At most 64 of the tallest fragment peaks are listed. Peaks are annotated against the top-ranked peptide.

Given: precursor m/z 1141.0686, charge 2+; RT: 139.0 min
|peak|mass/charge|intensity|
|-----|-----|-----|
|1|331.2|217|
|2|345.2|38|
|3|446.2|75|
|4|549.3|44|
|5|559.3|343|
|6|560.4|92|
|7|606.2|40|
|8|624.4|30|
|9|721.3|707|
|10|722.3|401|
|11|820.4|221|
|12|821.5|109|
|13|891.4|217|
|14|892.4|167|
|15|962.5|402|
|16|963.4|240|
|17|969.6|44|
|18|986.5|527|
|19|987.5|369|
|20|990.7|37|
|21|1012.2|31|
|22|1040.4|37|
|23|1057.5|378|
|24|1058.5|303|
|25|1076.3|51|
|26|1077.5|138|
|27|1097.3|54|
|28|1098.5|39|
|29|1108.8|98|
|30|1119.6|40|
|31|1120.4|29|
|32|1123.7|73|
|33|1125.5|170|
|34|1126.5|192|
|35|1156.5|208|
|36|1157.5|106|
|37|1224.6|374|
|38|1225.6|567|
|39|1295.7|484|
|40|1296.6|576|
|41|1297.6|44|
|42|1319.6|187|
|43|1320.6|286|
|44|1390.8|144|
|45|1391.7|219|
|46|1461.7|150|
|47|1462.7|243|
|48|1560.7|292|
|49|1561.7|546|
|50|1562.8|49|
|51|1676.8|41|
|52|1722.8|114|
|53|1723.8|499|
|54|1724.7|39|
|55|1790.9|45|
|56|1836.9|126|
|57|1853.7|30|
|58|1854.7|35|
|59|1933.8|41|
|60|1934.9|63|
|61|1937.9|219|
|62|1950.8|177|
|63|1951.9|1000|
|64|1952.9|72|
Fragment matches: y3 +GVR 331.2; y4 +N(deam) 446.2; y5 +L 559.3; y9 986.5; y10 +A 1057.5; y11 +V 1156.5; y12 +Y 1319.6; y13 +A 1390.8; y14 +A 1461.7; y15 +V 1560.7; b1 +(tmt)-D 345.2; b3 +FG 549.3; b4 +G 606.2; b5 +D 721.3; b6 +V 820.4; b7 +A 891.4; b8 +A 962.5; b9 +Y 1125.5; b10 +V 1224.6; b11 +A 1295.7; b15 1722.8; b17 +LN(deam) 1950.8; y10-NH3 1040.4; b17-NH3 1933.8; y5 13C 560.4; b5 13C 722.3; b6 13C 821.5; b8 13C 963.4; y9 13C 987.5; y10 13C 1058.5; y11 13C 1157.5
Peptide matches:
* (tmt)-DFGGDVAAYVAPTNDLN(deam)GVR (strong, 95%)
Modifications: a TMT 6/10/11-plex tag on the N-terminus and deamidation on N17 | Chemical formula: C97[13C]4H154N25[15N]O34 | Error: +0.1 ppm | Bond coverage: 13 of 19 | Source protein: Clustered mitochondria protein homolog (CLUH, O75153) | Residues: 438-457 | Taxon: Homo sapiens | Neutral mass: 2280.123 Da

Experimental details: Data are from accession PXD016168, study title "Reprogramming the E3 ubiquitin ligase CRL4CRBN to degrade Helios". Species of origin: Homo sapiens. The sample: run type: fraction series; strain: Jurkat; material: cells; health: T-cell acute lymphoblastic leukemia cell line; time: 4 hours; tmt channels: vehicle (DMSO) x3, ALV1 1 µM, ALV2 1 µM; fraction: 5. Cleaved with trypsin. Spectra were acquired by CID fragmentation; the instrument was Orbitrap Fusion Lumos. Fragment tolerance: 0.5 m/z.